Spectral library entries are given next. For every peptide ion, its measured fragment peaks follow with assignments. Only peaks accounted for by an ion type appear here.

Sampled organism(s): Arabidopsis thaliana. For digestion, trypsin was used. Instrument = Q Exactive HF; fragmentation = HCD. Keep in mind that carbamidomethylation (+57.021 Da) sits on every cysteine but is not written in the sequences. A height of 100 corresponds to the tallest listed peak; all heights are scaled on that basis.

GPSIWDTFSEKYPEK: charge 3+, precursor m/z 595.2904
120.081   61% imm(F)
127.087   71% a2
129.102   28% y1-H2O
130.086   14% y1-NH3
136.076   59% imm(Y)
147.113   24% y1
155.081   100% b2
159.091   22% imm(W)
187.107   15% y3 2+
224.103   17% b3-H2O
242.114   28% b3
373.208   34% y3
536.276   15% y4
622.296   11% y10 2+
715.336   49% y11 2+
815.395   21% y13 2+
880.448   15% y7
Chance of being right: 99%